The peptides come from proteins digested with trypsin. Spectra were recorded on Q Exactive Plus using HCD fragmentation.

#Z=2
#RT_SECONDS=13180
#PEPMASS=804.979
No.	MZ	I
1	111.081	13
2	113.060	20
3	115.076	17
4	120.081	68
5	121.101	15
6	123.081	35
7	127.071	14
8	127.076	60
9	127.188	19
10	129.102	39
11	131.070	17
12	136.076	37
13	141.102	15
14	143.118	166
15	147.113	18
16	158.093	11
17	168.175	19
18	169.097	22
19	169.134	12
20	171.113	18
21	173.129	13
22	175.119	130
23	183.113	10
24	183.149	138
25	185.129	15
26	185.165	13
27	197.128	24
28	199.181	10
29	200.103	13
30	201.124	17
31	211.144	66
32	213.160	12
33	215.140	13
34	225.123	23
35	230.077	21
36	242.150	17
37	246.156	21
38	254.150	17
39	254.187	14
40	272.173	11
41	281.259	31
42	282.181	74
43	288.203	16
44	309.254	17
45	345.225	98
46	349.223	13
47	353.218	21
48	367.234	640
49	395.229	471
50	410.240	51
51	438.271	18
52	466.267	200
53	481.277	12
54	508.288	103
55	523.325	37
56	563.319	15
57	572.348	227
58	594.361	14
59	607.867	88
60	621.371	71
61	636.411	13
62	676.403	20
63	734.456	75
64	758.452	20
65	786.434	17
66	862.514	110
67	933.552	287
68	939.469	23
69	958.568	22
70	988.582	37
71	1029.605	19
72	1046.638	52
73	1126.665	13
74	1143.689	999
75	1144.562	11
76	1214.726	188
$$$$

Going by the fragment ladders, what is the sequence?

The precursor ion at m/z 804.979 carries charge 2+, so its neutral mass is 1607.943 Da.

For the y series, read from the C-terminus and start from water plus a proton (19.018):
y1 175.119: +156.101 = R
y2 288.203: +113.084 = L/I
y3 345.225: +57.022 = G
y4 508.288: +163.063 = Y
y5 621.371: +113.083 = L/I
y6 734.456: +113.085 = L/I
y7 862.514: +128.058 = Q
y8 933.552: +71.038 = A
y9 1046.638: +113.086 = L/I
y10 1143.689: +97.051 = P
y11 1214.726: +71.037 = A
Last y ion to whole peptide (MH+): 394.22 = a gap, not read here

b fragments, read from the N-terminus, starting with one proton (1.007):
b(n) 225.123: +224.116 = a gap, not read here
b(n) 395.229: +170.106 = a gap that may be A + V, or G + L/I (this step gives no order)
b(n) 466.267: +71.038 = A
b(n) 563.319: +97.052 = P
b(n) 676.403: +113.084 = L/I
b(n) 988.582: +312.179 = a gap, not read here

The steps fix (224.116 Da)(170.106 Da)APLAQLLYGLR, where a mass stands for residues that they leave open. L is written for L/I.

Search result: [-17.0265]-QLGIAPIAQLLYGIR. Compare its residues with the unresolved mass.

[-17.0265]-QL weighs 224.116, for the gap of 224.116.
GI weighs 170.106, for the gap of 170.106.
Peptide mass: 1607.940 Da (calculated).

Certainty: 99%
Peak labels: y10 = 1143.689; a4 = 367.234; b4 = 395.229; y8 = 933.552; y10++ = 572.348; b5 = 466.267; y11 = 1214.726; internal LG-CO = 143.118; internal PI-CO = 183.149; y1 = 175.119; y7 = 862.514; y4 = 508.288; y3 = 345.225; y11++ = 607.867; y6 = 734.456; internal IAP = 282.181; y5 = 621.371; internal PI = 211.144; y9 = 1046.638; internal PIAQ = 410.240; internal PIAQL = 523.325; b10 = 988.582; imm. Y = 136.076; a2 = 197.128; b2 = 225.123; internal AP = 169.097; internal APIA = 353.218; b7 = 676.403; y9-NH3 = 1029.605; internal LG = 171.113; a5 = 438.271; a3 = 254.150; internal QL = 242.150; y2 = 288.203; b6 = 563.319; internal AP-CO = 141.102; internal IA = 185.129; y10-NH3 = 1126.665; internal PIAQLL = 636.411; internal AQ = 200.103; y1-NH3 = 158.093